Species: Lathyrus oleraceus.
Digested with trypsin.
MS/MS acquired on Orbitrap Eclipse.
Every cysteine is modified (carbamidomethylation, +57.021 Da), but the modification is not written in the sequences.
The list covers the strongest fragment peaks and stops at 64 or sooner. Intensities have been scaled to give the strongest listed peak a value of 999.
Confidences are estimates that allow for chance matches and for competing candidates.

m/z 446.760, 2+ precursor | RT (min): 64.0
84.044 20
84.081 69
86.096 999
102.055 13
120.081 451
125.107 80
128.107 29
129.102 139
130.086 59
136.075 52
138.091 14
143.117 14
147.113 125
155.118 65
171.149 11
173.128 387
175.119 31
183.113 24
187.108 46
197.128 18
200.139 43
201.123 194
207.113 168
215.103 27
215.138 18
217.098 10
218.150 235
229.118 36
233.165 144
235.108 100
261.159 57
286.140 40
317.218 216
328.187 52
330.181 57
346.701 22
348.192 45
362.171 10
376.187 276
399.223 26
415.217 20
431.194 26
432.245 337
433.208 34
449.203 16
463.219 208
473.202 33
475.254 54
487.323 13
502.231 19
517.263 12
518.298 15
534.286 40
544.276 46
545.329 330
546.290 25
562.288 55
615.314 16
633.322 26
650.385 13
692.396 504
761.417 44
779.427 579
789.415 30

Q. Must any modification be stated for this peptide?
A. None to report.

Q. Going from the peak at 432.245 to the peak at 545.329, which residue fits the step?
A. For a gap of 113.084, the match is leucine or isoleucine (L/I), with residue mass 113.084.

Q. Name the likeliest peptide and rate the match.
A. LSFIDVAK, probability 0.99

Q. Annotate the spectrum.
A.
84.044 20 unknown
84.081 69 immonium K-17
86.096 999 immonium L/I
102.055 13 unknown
120.081 451 immonium F
125.107 80 unknown
128.107 29 unknown
129.102 139 y1-18
130.086 59 y1-17
136.075 52 unknown
138.091 14 unknown
143.117 14 unknown
147.113 125 y1
155.118 65 unknown
171.149 11 unknown
173.128 387 a2
175.119 31 unknown
183.113 24 b2-18
187.108 46 int DV-28
197.128 18 unknown
200.139 43 y2-18
201.123 194 b2
207.113 168 int SF-28
215.103 27 int DV
215.138 18 unknown
217.098 10 int SF-18
218.150 235 y2
229.118 36 int ID
233.165 144 int FI-28
235.108 100 int SF
261.159 57 int FI
286.140 40 int DVA
317.218 216 y3
328.187 52 int IDV
330.181 57 b3-18
346.701 22 y6^2
348.192 45 b3
362.171 10 unknown
376.187 276 int FID
399.223 26 int IDVA
415.217 20 y4-17
431.194 26 unknown
432.245 337 y4
433.208 34 unknown
449.203 16 unknown
463.219 208 int SFID
473.202 33 unknown
475.254 54 int FIDV
487.323 13 unknown
502.231 19 unknown
517.263 12 unknown
518.298 15 unknown
534.286 40 unknown
544.276 46 unknown
545.329 330 y5
546.290 25 unknown
562.288 55 unknown
615.314 16 unknown
633.322 26 unknown
650.385 13 unknown
692.396 504 y6
761.417 44 y7-18
779.427 579 y7
789.415 30 unknown

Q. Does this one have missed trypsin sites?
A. None.

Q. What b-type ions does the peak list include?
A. b2 and b3.